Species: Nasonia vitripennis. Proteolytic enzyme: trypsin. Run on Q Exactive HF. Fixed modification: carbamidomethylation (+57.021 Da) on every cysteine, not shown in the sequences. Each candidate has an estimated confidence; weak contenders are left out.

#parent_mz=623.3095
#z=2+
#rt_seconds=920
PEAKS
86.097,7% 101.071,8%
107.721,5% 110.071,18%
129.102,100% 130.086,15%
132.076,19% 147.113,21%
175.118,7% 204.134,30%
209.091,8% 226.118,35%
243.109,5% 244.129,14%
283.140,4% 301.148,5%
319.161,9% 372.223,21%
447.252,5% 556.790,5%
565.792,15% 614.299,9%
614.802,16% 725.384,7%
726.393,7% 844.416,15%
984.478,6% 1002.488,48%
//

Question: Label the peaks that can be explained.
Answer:
147.113  y1 +K
204.134  y2 +G
319.161  y3 +D
447.252  y4 +K
844.416  y7 +SYF
1002.488  y9 +GT
565.792  y10 2+ +K
244.129  b2 +DK
301.148  b3 +G
129.102  y1-H2O
130.086  y1-NH3
984.478  y9-H2O
556.790  y10-H2O 2+
226.118  b2-H2O
283.140  b3-H2O
614.299  parent-H2O 2+
614.802  parent-NH3 2+

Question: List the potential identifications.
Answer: {"DKGTSYFKDGK": "99%"}

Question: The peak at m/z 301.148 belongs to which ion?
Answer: The identity of the m/z 301.148 peak is b3: the first 3 residues (DKG), charge 1+.

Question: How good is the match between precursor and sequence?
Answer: We calculate m/z 623.3091, so the error is +0.6 ppm.

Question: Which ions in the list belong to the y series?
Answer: y1, y2, y3, y4, y7, y9 and y10.

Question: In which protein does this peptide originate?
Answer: peptidylprolyl isomerase (A0A7M7Q270), residues 255 to 265; number of other genes with the same peptide: 1.